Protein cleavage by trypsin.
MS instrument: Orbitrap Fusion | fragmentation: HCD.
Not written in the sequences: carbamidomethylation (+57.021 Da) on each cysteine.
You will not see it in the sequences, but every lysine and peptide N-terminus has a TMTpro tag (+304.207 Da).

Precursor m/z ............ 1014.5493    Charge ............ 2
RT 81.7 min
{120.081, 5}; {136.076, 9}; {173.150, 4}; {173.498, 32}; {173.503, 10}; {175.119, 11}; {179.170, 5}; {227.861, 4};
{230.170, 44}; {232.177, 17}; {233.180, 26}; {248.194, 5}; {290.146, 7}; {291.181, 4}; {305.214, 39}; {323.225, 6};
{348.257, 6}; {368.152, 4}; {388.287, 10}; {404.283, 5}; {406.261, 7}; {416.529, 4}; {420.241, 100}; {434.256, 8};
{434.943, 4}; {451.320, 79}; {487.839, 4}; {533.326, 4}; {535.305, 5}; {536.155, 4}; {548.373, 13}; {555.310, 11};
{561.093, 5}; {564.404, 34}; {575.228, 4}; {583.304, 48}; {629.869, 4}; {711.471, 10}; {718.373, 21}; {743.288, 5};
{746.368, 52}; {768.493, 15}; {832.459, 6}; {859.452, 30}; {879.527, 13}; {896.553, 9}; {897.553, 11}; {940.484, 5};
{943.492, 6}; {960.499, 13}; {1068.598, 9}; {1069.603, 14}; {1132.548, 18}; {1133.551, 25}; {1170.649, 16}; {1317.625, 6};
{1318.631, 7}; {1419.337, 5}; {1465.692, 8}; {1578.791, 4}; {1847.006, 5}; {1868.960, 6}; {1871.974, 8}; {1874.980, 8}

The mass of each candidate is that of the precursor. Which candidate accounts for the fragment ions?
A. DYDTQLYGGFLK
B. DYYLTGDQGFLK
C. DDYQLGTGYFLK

B fits best. b and y ions matched to peaks: 7 for A, 13 for B and 5 for C.

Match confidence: 99%
Peaks accounted for: imm(F) = 120.081; imm(Y) = 136.076; tag ion = 305.214; b1 = 420.241; y1 = 451.320; a2 = 555.310; y2 = 564.404; b2 = 583.304; y3 = 711.471; a3 = 718.373; b3 = 746.368; y4 = 768.493; b4 = 859.452; y5-NH3 = 879.527; y5 = 896.553; b5 = 960.499; y7 = 1068.598; b7 = 1132.548; b7 M+1 = 1133.551; b9 = 1317.625; b9 M+1 = 1318.631